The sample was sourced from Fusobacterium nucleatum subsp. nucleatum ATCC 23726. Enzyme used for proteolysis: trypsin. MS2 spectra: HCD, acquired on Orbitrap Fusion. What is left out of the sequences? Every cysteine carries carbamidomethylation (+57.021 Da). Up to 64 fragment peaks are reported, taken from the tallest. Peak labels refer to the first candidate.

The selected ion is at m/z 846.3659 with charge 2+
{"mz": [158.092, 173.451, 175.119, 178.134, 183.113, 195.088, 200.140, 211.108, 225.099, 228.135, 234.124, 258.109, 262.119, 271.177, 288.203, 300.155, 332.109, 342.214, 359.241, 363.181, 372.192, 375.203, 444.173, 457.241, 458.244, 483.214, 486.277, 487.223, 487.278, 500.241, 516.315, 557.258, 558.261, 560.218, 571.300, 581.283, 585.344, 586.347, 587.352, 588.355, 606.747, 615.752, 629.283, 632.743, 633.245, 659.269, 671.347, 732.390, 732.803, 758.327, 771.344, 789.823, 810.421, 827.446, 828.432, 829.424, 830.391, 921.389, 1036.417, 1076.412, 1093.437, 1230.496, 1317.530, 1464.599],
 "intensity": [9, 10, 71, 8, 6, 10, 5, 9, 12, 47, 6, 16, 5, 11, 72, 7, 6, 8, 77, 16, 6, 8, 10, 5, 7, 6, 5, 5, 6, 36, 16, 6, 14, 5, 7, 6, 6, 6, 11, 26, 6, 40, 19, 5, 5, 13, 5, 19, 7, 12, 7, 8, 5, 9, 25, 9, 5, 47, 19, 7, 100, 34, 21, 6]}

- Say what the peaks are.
  175.119	y1
363.181	y3
500.241	y4
629.283	y5
758.327	y6
921.389	y7
1036.417	y8
1093.437	y9
1230.496	y10
615.752	y10 2+
1317.530	y11
659.269	y11 2+
1464.599	y12
732.803	y12 2+
789.823	y13 2+
228.135	b2
375.203	b3
771.344	b7
158.092	y1-NH3
483.214	y4-NH3
1076.412	y9-NH3
606.747	y10-H2O 2+
211.108	b2-NH3
581.283	b5-H2O
200.140	a2
195.088	internal-HG
225.099	internal-SH
234.124	internal-NF-CO
262.119	internal-NF

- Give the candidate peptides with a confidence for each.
  LNFSHGDYEEHGMR (99%)

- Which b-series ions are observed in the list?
  b2, b3 and b7.

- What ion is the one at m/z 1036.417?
  The peak at m/z 1036.417 is assigned to y8, which represents the last 8 residues (DYEEHGMR), charge 1+.